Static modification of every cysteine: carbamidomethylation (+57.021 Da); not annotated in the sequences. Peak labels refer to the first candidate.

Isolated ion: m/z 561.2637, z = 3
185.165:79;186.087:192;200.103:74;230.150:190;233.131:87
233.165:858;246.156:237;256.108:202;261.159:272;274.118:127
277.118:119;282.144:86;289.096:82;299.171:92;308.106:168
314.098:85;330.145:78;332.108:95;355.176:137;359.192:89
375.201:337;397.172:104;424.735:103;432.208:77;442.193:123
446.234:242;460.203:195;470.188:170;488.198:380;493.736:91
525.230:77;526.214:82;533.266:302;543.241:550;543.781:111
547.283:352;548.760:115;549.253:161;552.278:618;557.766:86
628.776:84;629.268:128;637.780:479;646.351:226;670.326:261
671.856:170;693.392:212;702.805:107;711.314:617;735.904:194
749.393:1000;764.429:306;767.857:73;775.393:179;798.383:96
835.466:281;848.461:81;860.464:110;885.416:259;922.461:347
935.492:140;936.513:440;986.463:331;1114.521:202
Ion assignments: 246.156: y2, 375.201: y3, 446.234: y4, 533.266: y5, 670.326: y6, 798.383: y7, 885.416: y8, 986.463: y9, 493.736: y9++, 1114.521: y10, 557.766: y10++, 637.780: y11++, 711.314: y12++, 767.857: y13++, 261.159: b2, 548.760: y10-H2O++, 549.253: y10-NH3++, 628.776: y11-H2O++, 629.268: y11-NH3++, 702.805: y12-NH3++, 233.165: a2
Best hit: FLFCQTSQHSAEAR, probability 0.99
Modified residues: only the fixed ones
Elemental formula: C72H108N22O23S
Monoisotopic mass: 1680.7678 Da
Precursor error: +0.9 ppm
Bond coverage: 12 of 13
From protein: NADH dehydrogenase-like protein (CTHT_0014320, G0S1P3)
Protein positions: 16-29
Protein's organism: Chaetomium thermophilum
Stretches of unproven order: A13-R14
Likely also present: GQTAASLQAFK, charge 2, m/z 561.30; its peaks: 186.087: b2, 693.392: y6, 764.429: y7, 835.466: y8, 936.513: y9

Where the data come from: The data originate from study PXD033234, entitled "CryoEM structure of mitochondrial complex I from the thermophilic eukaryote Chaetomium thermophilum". The sample derives from Thermochaetoides thermophila. Sample conditions: material: purified mitochondrial complex I. The peptides result from digestion with trypsin. The fragmentation method was HCD, and the measurements were made on Orbitrap Fusion Lumos.